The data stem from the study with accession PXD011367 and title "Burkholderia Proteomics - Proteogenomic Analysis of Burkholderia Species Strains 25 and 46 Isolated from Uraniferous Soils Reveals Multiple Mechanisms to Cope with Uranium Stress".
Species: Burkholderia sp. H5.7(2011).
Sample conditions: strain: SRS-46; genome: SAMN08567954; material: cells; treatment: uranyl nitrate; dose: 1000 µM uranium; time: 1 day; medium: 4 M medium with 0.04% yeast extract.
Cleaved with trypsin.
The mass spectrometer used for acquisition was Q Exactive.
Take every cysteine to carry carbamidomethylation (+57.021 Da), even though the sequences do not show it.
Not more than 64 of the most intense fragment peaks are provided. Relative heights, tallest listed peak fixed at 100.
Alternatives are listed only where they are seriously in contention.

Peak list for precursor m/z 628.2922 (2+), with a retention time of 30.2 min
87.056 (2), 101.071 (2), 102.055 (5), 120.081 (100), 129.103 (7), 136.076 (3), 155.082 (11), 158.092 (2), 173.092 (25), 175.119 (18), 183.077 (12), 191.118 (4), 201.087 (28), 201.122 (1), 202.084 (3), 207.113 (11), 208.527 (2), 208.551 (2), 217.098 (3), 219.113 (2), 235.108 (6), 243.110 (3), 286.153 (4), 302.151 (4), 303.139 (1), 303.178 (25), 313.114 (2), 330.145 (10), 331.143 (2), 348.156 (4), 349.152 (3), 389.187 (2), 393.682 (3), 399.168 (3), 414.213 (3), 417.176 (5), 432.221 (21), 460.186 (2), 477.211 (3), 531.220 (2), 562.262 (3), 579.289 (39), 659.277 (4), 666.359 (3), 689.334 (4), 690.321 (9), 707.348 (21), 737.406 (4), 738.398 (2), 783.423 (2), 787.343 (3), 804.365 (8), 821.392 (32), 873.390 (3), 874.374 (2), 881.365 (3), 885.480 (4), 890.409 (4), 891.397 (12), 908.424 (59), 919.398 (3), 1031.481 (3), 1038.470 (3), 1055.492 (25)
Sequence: EAFSNQFEQR (confidence 99%)
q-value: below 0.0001 | Measured neutral mass: 1254.570 Da
Peaks accounted for:
  87.056 N immonium
  101.071 Q immonium
  102.055 a1
  120.081 F immonium
  158.092 y1-NH3
  173.092 a2
  175.119 y1
  183.077 b2-H2O
  191.118 AF-CO internal
  201.087 b2
  202.084 SN internal
  207.113 FS-CO internal
  217.098 FS-H2O internal
  219.113 AF internal
  235.108 FS internal
  243.110 NQ internal
  286.153 y2-NH3
  303.178 y2
  330.145 b3-H2O
  331.143 FSN-H2O internal
  348.156 b3
  349.152 FSN internal
  414.213 y3-H2O
  417.176 b4-H2O
  432.221 y3
  477.211 FSNQ internal
  531.220 b5-H2O
  562.262 y4-NH3
  579.289 y4
  659.277 b6-H2O
  689.334 y5-H2O
  690.321 y5-NH3
  707.348 y5
  804.365 y6-NH3
  821.392 y6
  890.409 y7-H2O
  891.397 y7-NH3
  908.424 y7
  1038.470 y8-NH3
  1055.492 y8